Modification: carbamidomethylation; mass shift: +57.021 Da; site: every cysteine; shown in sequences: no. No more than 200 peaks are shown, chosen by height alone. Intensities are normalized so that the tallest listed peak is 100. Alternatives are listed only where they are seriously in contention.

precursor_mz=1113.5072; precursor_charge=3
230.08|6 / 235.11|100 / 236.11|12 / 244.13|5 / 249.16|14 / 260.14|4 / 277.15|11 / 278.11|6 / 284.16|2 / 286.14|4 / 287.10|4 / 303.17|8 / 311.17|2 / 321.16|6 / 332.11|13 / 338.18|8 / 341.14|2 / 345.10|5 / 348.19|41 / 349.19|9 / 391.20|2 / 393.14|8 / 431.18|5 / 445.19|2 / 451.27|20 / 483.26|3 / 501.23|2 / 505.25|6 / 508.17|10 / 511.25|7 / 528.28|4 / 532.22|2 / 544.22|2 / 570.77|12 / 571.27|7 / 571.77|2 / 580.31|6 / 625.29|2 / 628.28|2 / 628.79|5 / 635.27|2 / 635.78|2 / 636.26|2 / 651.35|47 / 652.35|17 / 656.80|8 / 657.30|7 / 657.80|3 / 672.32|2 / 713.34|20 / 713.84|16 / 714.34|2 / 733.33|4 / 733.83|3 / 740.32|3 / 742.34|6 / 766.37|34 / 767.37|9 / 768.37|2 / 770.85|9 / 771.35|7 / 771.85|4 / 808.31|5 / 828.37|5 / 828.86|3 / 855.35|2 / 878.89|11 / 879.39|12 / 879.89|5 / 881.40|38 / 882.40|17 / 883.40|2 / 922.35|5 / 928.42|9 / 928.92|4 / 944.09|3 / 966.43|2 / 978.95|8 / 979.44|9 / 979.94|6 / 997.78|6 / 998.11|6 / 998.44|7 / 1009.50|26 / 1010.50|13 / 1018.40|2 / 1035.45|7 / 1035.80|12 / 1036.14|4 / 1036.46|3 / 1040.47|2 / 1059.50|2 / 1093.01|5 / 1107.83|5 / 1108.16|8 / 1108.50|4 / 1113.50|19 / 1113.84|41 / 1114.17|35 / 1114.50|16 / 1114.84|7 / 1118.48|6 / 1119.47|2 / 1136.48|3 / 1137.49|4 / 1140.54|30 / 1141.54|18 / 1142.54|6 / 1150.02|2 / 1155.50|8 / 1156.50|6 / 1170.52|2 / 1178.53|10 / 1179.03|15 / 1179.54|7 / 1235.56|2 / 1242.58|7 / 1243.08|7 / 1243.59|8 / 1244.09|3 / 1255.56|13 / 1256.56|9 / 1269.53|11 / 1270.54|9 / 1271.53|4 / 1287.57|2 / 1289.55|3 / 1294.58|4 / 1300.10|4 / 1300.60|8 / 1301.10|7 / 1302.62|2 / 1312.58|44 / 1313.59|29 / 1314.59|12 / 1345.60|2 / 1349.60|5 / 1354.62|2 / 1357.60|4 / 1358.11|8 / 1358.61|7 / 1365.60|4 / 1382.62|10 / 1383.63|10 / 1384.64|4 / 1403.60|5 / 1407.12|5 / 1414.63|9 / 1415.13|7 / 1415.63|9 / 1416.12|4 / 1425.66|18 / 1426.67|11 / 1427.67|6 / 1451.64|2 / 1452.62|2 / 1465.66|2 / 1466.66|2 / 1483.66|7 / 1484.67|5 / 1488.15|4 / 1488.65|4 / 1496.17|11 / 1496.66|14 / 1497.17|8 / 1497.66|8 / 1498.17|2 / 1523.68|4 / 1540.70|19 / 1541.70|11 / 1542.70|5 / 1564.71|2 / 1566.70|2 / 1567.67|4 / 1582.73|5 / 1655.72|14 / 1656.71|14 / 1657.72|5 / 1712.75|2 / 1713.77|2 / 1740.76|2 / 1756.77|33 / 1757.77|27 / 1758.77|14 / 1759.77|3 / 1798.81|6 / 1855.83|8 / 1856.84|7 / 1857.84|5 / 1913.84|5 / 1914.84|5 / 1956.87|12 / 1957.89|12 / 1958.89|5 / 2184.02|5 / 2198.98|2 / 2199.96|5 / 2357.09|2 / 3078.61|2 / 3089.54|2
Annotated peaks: y2 = 338.18 | y3 = 451.27 | y4 = 580.31 | y5 = 651.35 | y6 = 766.37 | y7 = 881.40 | y8 = 1009.50 | y8 2+ = 505.25 | y9 = 1140.54 | y9 2+ = 570.77 | y10 = 1255.56 | y10 2+ = 628.28 | y11 = 1312.58 | y11 2+ = 656.80 | y12 = 1425.66 | y12 2+ = 713.34 | y13 = 1540.70 | y13 2+ = 770.85 | y14 = 1655.72 | y14 2+ = 828.37 | y15 = 1756.77 | y15 2+ = 878.89 | y16 = 1855.83 | y16 2+ = 928.42 | y17 = 1956.87 | y17 2+ = 978.95 | y19 = 2184.02 | y20 2+ = 1150.02 | y21 2+ = 1178.53 | y22 2+ = 1242.58 | y23 2+ = 1300.10 | y24 2+ = 1357.60 | y25 2+ = 1414.63 | y26 2+ = 1496.17 | y26 3+ = 997.78 | b2 = 235.11 | b3 = 348.19 | b4 = 511.25 | b5 = 625.29 | b6 = 740.32 | b7 = 855.35 | b9 = 1040.47 | b10 = 1155.50 | b11 = 1269.53 | b11 2+ = 635.27 | b12 = 1382.62 | b13 = 1483.66 | b13 2+ = 742.34 | b14 = 1582.73 | b16 = 1798.81 | b17 = 1913.84 | b20 = 2198.98 | y2-NH3 = 321.16 | y11-H2O = 1294.58 | y13-NH3 = 1523.68 | b10-H2O = 1137.49 | b12-NH3 = 1365.60 | b13-H2O = 1465.66 | b13-H2O 2+ = 733.33 | b14-H2O = 1564.71 | a4 = 483.26 | a12 = 1354.62 | parent-NH3 3+ = 1107.83 | parent 3+ = 1113.50 | int(ND) = 230.08 | int(DK) = 244.13 | int(YI-CO) = 249.16 | int(MK) = 260.14 | int(YI) = 277.15 | int(YN) = 278.11 | int(DLG) = 286.14 | int(GDN) = 287.10 | int(TDD) = 332.11 | int(NDD) = 345.10 | int(IYN) = 391.20 | int(YND) = 393.14 | int(VTDD) = 431.18 | int(TDDL) = 445.19 | int(YNDD) = 508.17 | b2 M+1 = 236.11 | b3 M+1 = 349.19 | y9 2+ M+1 = 571.27 | y9 2+ M+2 = 571.77 | b11 2+ M+1 = 635.78 | y5 M+1 = 652.35 | y11 2+ M+1 = 657.30 | y11 2+ M+2 = 657.80 | y12 2+ M+1 = 713.84 | y12 2+ M+2 = 714.34 | b13-H2O 2+ M+1 = 733.83 | y6 M+1 = 767.37 | y6 M+2 = 768.37 | y13 2+ M+1 = 771.35 | y13 2+ M+2 = 771.85 | y14 2+ M+1 = 828.86 | y15 2+ M+1 = 879.39 | y15 2+ M+2 = 879.89 | y7 M+1 = 882.40 | y7 M+2 = 883.40 | y16 2+ M+1 = 928.92 | y17 2+ M+1 = 979.44 | y17 2+ M+2 = 979.94 | y26 3+ M+1 = 998.11 | y26 3+ M+2 = 998.44 | y8 M+1 = 1010.50 | parent-NH3 3+ M+1 = 1108.16 | parent-NH3 3+ M+2 = 1108.50 | parent 3+ M+1 = 1113.84 | parent 3+ M+2 = 1114.17 | parent 3+ M+3 = 1114.50 | y9 M+1 = 1141.54 | y9 M+2 = 1142.54 | b10 M+1 = 1156.50 | y21 2+ M+1 = 1179.03 | y21 2+ M+2 = 1179.54 | y22 2+ M+1 = 1243.08 | y22 2+ M+2 = 1243.59 | y22 2+ M+3 = 1244.09 | y10 M+1 = 1256.56 | b11 M+1 = 1270.54 | b11 M+2 = 1271.53 | y23 2+ M+1 = 1300.60 | y23 2+ M+2 = 1301.10 | y11 M+1 = 1313.59 | y11 M+2 = 1314.59 | y24 2+ M+1 = 1358.11 | y24 2+ M+2 = 1358.61 | b12 M+1 = 1383.63 | b12 M+2 = 1384.64 | y25 2+ M+1 = 1415.13 | y25 2+ M+2 = 1415.63 | y25 2+ M+3 = 1416.12 | y12 M+1 = 1426.67 | y12 M+2 = 1427.67 | b13-H2O M+1 = 1466.66 | b13 M+1 = 1484.67 | y26 2+ M+1 = 1496.66 | y26 2+ M+2 = 1497.17 | y26 2+ M+3 = 1497.66 | y13 M+1 = 1541.70 | y13 M+2 = 1542.70 | y14 M+1 = 1656.71 | y14 M+2 = 1657.72 | y15 M+1 = 1757.77 | y15 M+2 = 1758.77 | y15 M+3 = 1759.77 | y16 M+1 = 1856.84 | y16 M+2 = 1857.84 | b17 M+1 = 1914.84 | y17 M+1 = 1957.89 | y17 M+2 = 1958.89
Candidate: AYIYNDDKGDNITVTDDLGDMKDDAELYR - 99%
Modified residues: none
Monoisotopic mass: 3337.4932 Da
Bonds covered: 26 of 28

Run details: Species sampled: Roseburia intestinalis L1-82. Sample details: strain: L1-82; genome: PRJNA30005; medium: YCFA with 0.5% glucose; time: mid-exponential phase. Digest: trypsin. Instrument: Q Exactive; fragmentation: HCD.